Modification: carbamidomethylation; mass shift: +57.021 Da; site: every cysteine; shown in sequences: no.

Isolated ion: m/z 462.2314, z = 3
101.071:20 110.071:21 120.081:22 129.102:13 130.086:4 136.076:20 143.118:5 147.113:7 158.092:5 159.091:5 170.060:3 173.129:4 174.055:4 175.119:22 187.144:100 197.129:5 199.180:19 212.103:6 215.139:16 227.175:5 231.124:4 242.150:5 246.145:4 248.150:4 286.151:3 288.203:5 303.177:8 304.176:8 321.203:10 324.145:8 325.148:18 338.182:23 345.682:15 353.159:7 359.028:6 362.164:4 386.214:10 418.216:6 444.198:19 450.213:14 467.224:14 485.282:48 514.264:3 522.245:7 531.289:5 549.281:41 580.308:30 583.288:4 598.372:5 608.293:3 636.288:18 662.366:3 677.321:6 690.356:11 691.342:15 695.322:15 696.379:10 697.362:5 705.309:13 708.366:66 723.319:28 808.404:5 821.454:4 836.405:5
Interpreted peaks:
175.119	y1
303.177	y2
450.213	y3
549.281	y4
662.366	y5
304.176	b2
522.245	b3
636.288	b4
723.319	b5
362.164	b5^2+
836.405	b6
158.092	y1-NH3
286.151	y2-NH3
386.214	y3-CH4SO
485.282	y4-CH4SO
705.309	b5-H2O
353.159	b5-H2O^2+
608.293	a4
695.322	a5
808.404	a6
101.071	imm Q
120.081	imm F
159.091	imm W
Top candidate: RFW[Dioxidation]NSIVM[Oxidation]QR [fairly high]
Elemental formula: C60H93N19O17S; Theoretical neutral mass: 1383.6718 Da; Precursor error: +0.4 ppm; Explained intensity: 37%; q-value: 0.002; Observed mass: 1383.672 Da

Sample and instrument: The sample under study is from Homo sapiens. Conditions of this sample: material: right atrium biopsy; clinical group: mitral valve regurgitation; fraction: 6. Protein cleavage by trypsin. Acquisition: HCD on Q Exactive.